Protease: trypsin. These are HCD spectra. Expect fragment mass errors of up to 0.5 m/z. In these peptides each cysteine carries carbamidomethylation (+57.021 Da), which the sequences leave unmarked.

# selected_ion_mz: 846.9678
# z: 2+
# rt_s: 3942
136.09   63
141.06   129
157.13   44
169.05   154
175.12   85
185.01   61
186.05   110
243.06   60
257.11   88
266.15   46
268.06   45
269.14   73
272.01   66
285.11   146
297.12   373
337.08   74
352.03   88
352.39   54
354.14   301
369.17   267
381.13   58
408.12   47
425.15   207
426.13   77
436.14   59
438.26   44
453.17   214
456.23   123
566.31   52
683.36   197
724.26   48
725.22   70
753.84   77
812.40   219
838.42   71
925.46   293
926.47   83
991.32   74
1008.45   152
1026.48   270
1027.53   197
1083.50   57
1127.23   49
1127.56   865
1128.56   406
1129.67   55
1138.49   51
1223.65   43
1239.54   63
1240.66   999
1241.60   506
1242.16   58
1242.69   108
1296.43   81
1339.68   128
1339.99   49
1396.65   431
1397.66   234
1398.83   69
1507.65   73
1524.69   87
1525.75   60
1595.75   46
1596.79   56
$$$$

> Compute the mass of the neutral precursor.
Mass (neutral) 1691.921 Da, computed as (m/z − 1.00728) × 2.

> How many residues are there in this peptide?
16 amino acid residues.

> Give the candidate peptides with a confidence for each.
PAQGVITTLENISPPR
Estimated probability: 99%

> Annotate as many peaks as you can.
141.06 [a2], 157.13 [y1-H2O], 169.05 [b2], 175.12 [y1], 269.14 [a3], 272.01 [y2], 297.12 [b3], 337.08 [b4-NH3], 354.14 [b4], 369.17 [y3], 425.15 [a5], 436.14 [b5-NH3], 438.26 [y4-H2O], 453.17 [b5], 456.23 [y4], 566.31 [b6], 683.36 [y6], 753.84 [y14-H2O++], 812.40 [y7], 925.46 [y8], 926.47 [y8 13C], 1008.45 [y9-H2O], 1026.48 [y9], 1027.53 [y9 13C], 1127.56 [y10], 1128.56 [y10 13C], 1223.65 [y11-NH3], 1240.66 [y11], 1241.60 [y11 13C], 1339.68 [y12], 1396.65 [y13], 1397.66 [y13 13C], 1524.69 [y14], 1525.75 [y14 13C], 1595.75 [y15], 1596.79 [y15 13C]

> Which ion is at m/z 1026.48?
The ion y9 gives the peak at m/z 1026.48; it corresponds to the last 9 residues (TLENISPPR), charge 1+.

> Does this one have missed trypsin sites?
None present.

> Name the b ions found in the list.
b2, b3, b4, b5 and b6.

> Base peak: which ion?
The ion observed at m/z 1240.66 is y11. It represents the last 11 residues (ITTLENISPPR), charge 1+.